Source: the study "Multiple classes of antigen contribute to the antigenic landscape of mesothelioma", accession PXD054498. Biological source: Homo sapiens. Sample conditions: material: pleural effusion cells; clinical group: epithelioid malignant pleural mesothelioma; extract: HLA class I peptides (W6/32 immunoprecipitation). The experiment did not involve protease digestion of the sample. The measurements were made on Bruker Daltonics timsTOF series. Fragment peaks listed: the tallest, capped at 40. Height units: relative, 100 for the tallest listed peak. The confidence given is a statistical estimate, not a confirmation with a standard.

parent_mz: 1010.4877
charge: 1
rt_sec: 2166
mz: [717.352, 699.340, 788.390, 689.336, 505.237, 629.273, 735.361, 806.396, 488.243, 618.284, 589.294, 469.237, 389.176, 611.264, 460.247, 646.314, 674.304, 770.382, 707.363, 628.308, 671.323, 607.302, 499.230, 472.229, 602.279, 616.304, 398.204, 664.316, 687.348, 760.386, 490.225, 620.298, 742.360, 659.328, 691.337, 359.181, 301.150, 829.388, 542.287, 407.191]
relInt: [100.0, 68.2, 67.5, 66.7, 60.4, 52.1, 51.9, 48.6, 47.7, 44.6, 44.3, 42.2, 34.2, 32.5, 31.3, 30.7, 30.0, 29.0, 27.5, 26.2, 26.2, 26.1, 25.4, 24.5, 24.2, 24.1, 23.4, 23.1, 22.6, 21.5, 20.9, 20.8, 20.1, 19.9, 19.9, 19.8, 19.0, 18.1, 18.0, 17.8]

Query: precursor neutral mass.
Computed: 1009.480 Da. Method: (m/z − 1.00728) × 1.

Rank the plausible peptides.
1. FTASVTGAAW (0.99)

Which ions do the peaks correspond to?
* 301.150 = internal-TGAA
* 407.191 = b4
* 488.243 = b5-H2O
* 505.237 = y5
* 589.294 = b6-H2O
* 607.302 = b6
* 646.314 = b7-H2O
* 664.316 = b7
* 691.337 = y7
* 707.363 = a8
* 717.352 = b8-H2O
* 735.361 = b8
* 788.390 = b9-H2O
* 806.396 = b9

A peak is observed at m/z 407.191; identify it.
The signal at m/z 407.191 corresponds to b4, namely the first 4 residues (FTAS), charge 1+.

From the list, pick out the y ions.
y5 and y7.

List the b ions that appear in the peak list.
b4, b6, b7, b8 and b9.